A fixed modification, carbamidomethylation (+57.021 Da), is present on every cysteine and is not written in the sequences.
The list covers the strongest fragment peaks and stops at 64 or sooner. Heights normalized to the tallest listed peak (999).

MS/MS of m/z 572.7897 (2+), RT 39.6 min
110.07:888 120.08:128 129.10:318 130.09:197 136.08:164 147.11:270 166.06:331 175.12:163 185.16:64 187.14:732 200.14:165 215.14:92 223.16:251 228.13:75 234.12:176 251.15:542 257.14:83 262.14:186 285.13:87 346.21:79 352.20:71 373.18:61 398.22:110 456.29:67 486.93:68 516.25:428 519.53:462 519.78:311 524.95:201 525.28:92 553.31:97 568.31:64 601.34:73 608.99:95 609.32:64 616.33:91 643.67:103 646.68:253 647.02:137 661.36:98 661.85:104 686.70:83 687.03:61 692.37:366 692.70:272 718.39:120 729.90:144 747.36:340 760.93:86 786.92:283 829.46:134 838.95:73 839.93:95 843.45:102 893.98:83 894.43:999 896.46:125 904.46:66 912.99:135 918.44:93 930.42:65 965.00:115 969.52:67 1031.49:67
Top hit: IHFMCPLAR - near certain
Mods: only the fixed ones | Chemical formula: C51H81N15O11S2 | Theoretical neutral mass: 1143.5681 Da | Precursor mass error: -2.9 ppm | Backbone bonds with an ion: 5 of 8 | Observed mass: 1143.565 Da | Order not fixed by the main ion series: M4-C5, P6-A8
Ions assigned:
110.07 888 imm. H
120.08 128 imm. F
129.10 318 ?
130.09 197 ?
136.08 164 ?
147.11 270 ?
166.06 331 ?
175.12 163 y1
185.16 64 ?
187.14 732 ?
200.14 165 ?
215.14 92 ?
223.16 251 a2
228.13 75 ?
234.12 176 ?
251.15 542 b2
257.14 83 ?
262.14 186 ?
285.13 87 ?
346.21 79 ?
352.20 71 ?
373.18 61 ?
398.22 110 b3
456.29 67 y4
486.93 68 ?
516.25 428 y8 2+
519.53 462 ?
519.78 311 ?
524.95 201 ?
525.28 92 ?
553.31 97 ?
568.31 64 ?
601.34 73 ?
608.99 95 ?
609.32 64 ?
616.33 91 ?
643.67 103 ?
646.68 253 ?
647.02 137 ?
661.36 98 ?
661.85 104 ?
686.70 83 ?
687.03 61 ?
692.37 366 ?
692.70 272 ?
718.39 120 ?
729.90 144 ?
747.36 340 y6
760.93 86 ?
786.92 283 ?
829.46 134 ?
838.95 73 ?
839.93 95 ?
843.45 102 ?
893.98 83 ?
894.43 999 y7
896.46 125 ?
904.46 66 ?
912.99 135 ?
918.44 93 ?
930.42 65 ?
965.00 115 ?
969.52 67 ?
1031.49 67 y8

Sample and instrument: Organisms in this study: Homo sapiens and Mus musculus. The study asks what sacsin, the protein lost in the neurodegenerative ataxia ARSACS, does in neurons. Endogenous sacsin was immunoprecipitated from SH-SY5Y cells differentiated into neurons, with SACS knockout cells as the negative control, to find its interactors. Label-free proteomics compared cerebella of 5-month-old Sacs knockout and wild-type mice (3 each, each injected twice). Experimental condition: strain: C57BL/6; material: cerebellum; genotype: wild type; extract: whole tissue lysate (8 M urea); method: Orbitrap Exploris 480. Digestion: trypsin. These are HCD spectra.